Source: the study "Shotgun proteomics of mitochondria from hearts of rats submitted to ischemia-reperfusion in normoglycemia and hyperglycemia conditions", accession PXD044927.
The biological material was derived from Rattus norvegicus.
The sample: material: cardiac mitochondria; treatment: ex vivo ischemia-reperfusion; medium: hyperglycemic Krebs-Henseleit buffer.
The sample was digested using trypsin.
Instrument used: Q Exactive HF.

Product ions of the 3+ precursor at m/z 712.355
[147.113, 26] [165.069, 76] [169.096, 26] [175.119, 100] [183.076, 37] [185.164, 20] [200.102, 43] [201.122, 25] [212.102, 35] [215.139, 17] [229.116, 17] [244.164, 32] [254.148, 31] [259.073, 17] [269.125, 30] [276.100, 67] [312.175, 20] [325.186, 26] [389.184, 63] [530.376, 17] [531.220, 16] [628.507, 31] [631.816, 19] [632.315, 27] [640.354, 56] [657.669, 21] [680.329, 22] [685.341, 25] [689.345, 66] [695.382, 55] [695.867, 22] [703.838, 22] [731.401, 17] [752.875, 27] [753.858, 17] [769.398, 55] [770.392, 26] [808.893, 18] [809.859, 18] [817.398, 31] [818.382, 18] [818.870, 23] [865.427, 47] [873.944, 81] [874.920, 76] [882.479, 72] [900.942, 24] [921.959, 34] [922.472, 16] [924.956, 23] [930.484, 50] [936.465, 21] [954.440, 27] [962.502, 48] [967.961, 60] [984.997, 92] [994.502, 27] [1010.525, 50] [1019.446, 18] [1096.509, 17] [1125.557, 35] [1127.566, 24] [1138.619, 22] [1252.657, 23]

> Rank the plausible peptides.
{"M[+15.9949]QILEDHNKQLESQLHR": 0.90}

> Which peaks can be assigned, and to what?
{"175.119": "y1+", "873.944": "y14++", "882.479": "y7+", "276.100": "b2+", "389.184": "b3+", "640.354": "y5+", "695.382": "y11++", "769.398": "y6+", "930.484": "y15++", "1010.525": "y8+", "865.427": "y14-NH3++", "212.102": "b2-CH4SO+", "1125.557": "b9+", "921.959": "y15-NH3++", "817.398": "y13++", "994.502": "y16++", "752.875": "y12++", "325.186": "b3-CH4SO+", "1252.657": "y10+", "1138.619": "y9+", "312.175": "y2+", "808.893": "y13-NH3++", "259.073": "b2-NH3+"}

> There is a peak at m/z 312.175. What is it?
m/z 312.175: y2+, the last 2 residues (HR), charge 1+.